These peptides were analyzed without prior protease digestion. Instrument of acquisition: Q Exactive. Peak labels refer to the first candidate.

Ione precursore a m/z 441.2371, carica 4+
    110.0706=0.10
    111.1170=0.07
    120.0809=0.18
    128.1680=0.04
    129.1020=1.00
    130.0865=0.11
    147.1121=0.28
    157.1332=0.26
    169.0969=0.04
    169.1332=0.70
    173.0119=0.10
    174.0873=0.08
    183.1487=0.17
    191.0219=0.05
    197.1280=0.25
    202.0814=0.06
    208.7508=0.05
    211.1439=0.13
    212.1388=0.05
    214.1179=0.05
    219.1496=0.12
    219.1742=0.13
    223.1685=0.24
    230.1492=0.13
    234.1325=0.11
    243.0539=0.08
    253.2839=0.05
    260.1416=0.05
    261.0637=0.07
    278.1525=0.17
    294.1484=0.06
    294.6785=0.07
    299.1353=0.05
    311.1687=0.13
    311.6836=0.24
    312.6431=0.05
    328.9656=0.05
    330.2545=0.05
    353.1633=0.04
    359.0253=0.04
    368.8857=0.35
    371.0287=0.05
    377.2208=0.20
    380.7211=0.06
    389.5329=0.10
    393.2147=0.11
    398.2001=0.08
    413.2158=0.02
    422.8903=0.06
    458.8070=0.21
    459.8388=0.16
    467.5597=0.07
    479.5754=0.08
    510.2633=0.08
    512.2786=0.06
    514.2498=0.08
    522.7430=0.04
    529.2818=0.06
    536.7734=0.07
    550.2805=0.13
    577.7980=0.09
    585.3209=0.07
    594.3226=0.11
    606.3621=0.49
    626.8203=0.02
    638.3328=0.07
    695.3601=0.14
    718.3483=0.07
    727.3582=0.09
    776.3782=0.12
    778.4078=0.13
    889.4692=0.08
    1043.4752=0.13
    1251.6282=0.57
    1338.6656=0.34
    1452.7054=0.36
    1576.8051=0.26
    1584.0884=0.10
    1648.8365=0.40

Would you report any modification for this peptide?
Yes, it is modified: oxidation on M7.

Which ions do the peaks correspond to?
y1 +K (147.11), y2 +M (278.15), y3 +V (377.22), y5 +TK (606.36), y7 +GD (778.41), y7+++ (260.14), y10++ +M[Oxidation]TK (577.80), y11 +P (1251.63), y12 +S (1338.67), y13 +N (1452.71), y15 +PV (1648.84), y15+++ (550.28), b2 +LP (211.14), y1-H2O (129.10), y1-NH3 (130.09), y5-H2O++ (294.68), y8-NH3 (889.47), y13-NH3++ (718.35), a2 (183.15), int. NSP (299.14), int. PVN (311.17), int. PVNS (398.20)

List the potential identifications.
1. LPVNSPM[Oxidation]TKGDTKVMK	high

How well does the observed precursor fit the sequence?
From the calculated m/z, 441.2364, an error of +1.6 ppm follows.

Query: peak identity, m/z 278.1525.
m/z 278.1525 represents y2, namely the last 2 residues (MK), charge 1+.